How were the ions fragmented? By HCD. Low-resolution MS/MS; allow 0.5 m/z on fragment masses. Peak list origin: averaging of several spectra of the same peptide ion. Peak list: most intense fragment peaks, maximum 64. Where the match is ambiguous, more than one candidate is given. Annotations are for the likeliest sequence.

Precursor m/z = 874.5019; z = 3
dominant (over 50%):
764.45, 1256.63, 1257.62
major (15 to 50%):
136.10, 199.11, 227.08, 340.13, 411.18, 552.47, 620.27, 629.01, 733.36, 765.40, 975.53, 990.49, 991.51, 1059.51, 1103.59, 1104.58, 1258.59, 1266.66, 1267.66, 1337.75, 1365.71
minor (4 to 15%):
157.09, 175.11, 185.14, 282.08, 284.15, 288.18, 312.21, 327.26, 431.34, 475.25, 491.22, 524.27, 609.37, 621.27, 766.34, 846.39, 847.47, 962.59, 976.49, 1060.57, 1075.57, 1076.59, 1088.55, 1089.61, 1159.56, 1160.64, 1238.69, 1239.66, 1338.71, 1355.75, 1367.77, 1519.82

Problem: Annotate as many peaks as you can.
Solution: [(491.22, "y5"), (620.27, "y6 +E"), (733.36, "y7 +L"), (846.39, "y8 +I"), (975.53, "y9 +E"), (1088.55, "y10 +L"), (1159.56, "y11 +A"), (1256.63, "y12 +P"), (629.01, "y12++"), (1355.75, "y13 +V"), (157.09, "b2 +GV"), (764.45, "b7"), (431.34, "b8++ +P"), (990.49, "b9 +E"), (1103.59, "b10 +I"), (552.47, "b10++"), (1266.66, "b11 +Y"), (1365.71, "b12 +V"), (962.59, "a9"), (1075.57, "a10"), (1337.75, "y13-H2O or a12"), (136.10, "Imm-Y"), (621.27, "y6 M+1"), (765.40, "b7 M+1"), (847.47, "y8 M+1"), (976.49, "y9 M+1"), (991.51, "b9 M+1"), (1104.58, "b10 M+1"), (1257.62, "y12 M+1"), (1267.66, "b11 M+1")]

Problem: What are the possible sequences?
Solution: GVIRPLQPEIYVPALEILESSGIK (very strong)

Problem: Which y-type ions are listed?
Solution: y5, y6, y7, y8, y9, y10, y11, y12 and y13.

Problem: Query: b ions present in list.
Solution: b2, b7, b8, b9, b10, b11 and b12.

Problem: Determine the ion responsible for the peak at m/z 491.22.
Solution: That peak, m/z 491.22, is y5: the last 5 residues (SSGIK), charge 1+.